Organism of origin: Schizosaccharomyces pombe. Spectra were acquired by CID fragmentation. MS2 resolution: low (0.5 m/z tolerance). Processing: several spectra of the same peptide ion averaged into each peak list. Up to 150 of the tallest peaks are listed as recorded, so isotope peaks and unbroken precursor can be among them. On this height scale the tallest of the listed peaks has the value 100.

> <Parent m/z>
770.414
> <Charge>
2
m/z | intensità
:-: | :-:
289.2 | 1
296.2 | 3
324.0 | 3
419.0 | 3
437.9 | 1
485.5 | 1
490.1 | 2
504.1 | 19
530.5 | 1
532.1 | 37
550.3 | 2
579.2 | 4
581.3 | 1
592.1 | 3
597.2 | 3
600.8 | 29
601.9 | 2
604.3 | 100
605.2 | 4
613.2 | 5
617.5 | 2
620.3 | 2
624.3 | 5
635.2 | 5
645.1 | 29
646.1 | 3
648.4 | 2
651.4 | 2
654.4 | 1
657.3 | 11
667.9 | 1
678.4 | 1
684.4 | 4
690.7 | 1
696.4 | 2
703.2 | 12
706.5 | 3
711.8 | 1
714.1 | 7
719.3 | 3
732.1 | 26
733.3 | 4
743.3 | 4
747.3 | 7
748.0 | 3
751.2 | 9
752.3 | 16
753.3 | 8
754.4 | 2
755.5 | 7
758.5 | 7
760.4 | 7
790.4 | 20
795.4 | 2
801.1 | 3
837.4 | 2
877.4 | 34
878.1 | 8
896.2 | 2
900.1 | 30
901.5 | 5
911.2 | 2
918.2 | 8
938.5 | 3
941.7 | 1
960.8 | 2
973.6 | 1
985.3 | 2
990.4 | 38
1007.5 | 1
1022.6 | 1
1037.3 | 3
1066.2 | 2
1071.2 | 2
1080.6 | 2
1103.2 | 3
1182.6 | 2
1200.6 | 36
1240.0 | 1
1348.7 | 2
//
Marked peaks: 550.3 is b5, 600.8 is y11^2, 604.3 is y5, 605.2 is y5+i, 657.3 is y12^2, 703.2 is y6, 790.4 is y7, 837.4 is b8, 877.4 is y8, 990.4 is y9, 1200.6 is y11
Top candidate: EPIPILSSVPSMNR [99%]
Mods: none; Molecular formula: C67H114N18O21S; Theoretical neutral mass: 1538.8127 Da; Explained intensity: 45%; Bond coverage: 7 of 13; Taxon: Schizosaccharomyces pombe